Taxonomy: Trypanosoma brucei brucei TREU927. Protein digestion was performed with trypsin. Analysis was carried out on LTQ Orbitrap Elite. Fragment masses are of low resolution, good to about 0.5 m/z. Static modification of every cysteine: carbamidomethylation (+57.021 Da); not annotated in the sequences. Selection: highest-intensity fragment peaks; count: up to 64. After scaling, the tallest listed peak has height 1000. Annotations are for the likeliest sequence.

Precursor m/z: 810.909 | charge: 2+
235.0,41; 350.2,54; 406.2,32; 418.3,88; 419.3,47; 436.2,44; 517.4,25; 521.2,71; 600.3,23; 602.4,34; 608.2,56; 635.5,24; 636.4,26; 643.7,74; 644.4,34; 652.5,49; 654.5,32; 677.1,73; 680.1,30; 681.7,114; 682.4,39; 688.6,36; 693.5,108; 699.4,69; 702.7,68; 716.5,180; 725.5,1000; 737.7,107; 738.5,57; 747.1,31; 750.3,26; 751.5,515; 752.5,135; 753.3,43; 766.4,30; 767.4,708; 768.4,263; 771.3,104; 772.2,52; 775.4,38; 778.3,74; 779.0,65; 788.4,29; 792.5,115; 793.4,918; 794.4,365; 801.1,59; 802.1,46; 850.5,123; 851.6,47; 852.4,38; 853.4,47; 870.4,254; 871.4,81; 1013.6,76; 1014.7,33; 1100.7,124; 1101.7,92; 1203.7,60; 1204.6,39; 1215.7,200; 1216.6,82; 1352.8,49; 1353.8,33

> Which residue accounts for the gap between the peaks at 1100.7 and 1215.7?
Taking the difference yields 115.0, in agreement with aspartate (D), residue mass 115.0.

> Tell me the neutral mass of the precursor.
1619.803 Da, i.e. (m/z − 1.00728) × 2.

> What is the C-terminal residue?
Lysine (K)

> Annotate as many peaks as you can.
{"418.3": "y(4)", "517.4": "y(5)", "654.5": "y(6)", "751.5": "y(7)", "850.5": "y(8)", "1013.6": "y(9)", "1100.7": "y(10)", "1215.7": "y(11)", "1352.8": "y(12)", "725.5": "y(13)++", "406.2": "b(4)", "521.2": "b(5)", "608.2": "b(6)", "771.3": "b(7)", "870.4": "b(8)", "1203.7": "b(11)", "636.4": "y(6)-H2O", "716.5": "y(13)-H2O++", "853.4": "b(8)-NH3", "693.5": "b(13)-H2O++", "752.5": "y(7) iso1", "772.2": "b(7) iso1", "851.6": "y(8) iso1", "871.4": "b(8) iso1", "1014.7": "y(9) iso1", "1101.7": "y(10) iso1", "1204.6": "b(11) iso1", "1216.6": "y(11) iso1", "1353.8": "y(12) iso1"}

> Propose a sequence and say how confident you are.
GNPHDSYVPHVTVAK, 99%